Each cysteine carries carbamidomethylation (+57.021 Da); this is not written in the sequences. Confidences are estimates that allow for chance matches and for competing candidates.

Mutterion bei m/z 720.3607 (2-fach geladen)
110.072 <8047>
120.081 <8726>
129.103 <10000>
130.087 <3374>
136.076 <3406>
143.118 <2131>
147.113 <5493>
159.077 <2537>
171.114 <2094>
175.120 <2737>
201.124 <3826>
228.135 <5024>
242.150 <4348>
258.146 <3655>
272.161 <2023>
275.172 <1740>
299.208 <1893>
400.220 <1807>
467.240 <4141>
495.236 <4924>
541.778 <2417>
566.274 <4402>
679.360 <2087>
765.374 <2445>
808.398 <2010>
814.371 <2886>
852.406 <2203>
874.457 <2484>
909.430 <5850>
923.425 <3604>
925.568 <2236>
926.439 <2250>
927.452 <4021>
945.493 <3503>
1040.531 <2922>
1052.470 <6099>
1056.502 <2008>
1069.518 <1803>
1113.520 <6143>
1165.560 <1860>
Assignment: (pyro)-QVFHALEDELQK [firm, 99%]
Calculated monoisotopic mass: 1438.7092 Da
Mass error: -1.7 ppm
Explained intensity: 57%
Bond coverage: 9 of 11
Source protein: Dystonin (DST, Q03001)
Location: 1227-1238
Precursor neutral mass: 1438.707 Da
Peak labels:
110.072,immonium H
120.081,immonium F
129.103,y1-H2O
130.087,y1-NH3
147.113,y1
242.150,internal-LQ
258.146,y2-NH3
275.172,y2
467.240,a4
495.236,b4
541.778,y9 2+
566.274,b5
679.360,b6
808.398,b7
874.457,y7
923.425,b8
945.493,y8
1052.470,b9
1165.560,b10

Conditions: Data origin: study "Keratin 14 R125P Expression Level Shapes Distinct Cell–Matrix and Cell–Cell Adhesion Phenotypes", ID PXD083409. The sample is from Homo sapiens. Experimental condition: material: integrin adhesion complexes from keratinocytes; time: 72 h culture; extract: DTBP-crosslinked integrin adhesion complex isolation, in-gel trypsin digestion. The protein sample was treated with trypsin for digestion. Instrument of acquisition: Q Exactive HF.